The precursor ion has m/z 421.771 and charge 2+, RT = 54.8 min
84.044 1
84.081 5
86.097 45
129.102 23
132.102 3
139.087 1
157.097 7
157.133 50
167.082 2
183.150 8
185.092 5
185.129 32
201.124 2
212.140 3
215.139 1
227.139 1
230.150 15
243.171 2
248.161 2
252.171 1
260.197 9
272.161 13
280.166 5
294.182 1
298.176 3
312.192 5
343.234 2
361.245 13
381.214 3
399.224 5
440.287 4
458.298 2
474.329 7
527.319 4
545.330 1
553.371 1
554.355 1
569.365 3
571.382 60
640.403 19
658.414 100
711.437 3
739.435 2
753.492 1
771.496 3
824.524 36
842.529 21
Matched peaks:
- 132.10: y_1 +L
- 260.20: y_2 +K
- 361.25: y_3 +T
- 474.33: y_4 +I
- 571.38: y_5 +P
- 658.41: y_6 +S
- 771.50: y_7 +L
- 185.13: b_2 +AL
- 272.16: b_3 +S
- 711.44: b_7
- 243.17: y_2-NH3
- 343.23: y_3-H2O
- 553.37: y_5-H2O
- 554.36: y_5-NH3
- 640.40: y_6-H2O
- 753.49: y_7-H2O
- 157.13: a_2
- 842.53: precursor
- 157.10: int SP-CO
- 167.08: int SP-H2O
- 185.09: int SP
- 201.12: int LS
- 212.14: int TK-H2O
- 215.14: int IT
- 230.15: int TK
- 280.17: int LSP-H2O
- 294.18: int PIT-H2O
- 298.18: int LSP
- 312.19: int PIT
- 399.22: int SPIT
- 440.29: int PITK
- 84.08: K-NH3 immonium
- 86.10: L/I immonium
Top candidate: ALSPITKL [near certain]
Modifications: none | Share of listed intensity explained: 84% | Bonds covered: 7 of 7 | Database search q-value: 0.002 | Neutral mass: 841.527 Da | Stretches of unproven order: none

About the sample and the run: The biological material was derived from Homo sapiens. The sample: run type: fraction series; strain: SK-N-MC expressing HLA-A*02:01; material: cells; health: Ewing sarcoma; treatment: untreated; extract: HLA class I peptides (bb7.2 immunoprecipitation); fraction: 1. No enzymatic digestion preceded the measurement of these peptides. Measurements were performed with Orbitrap Fusion as the instrument.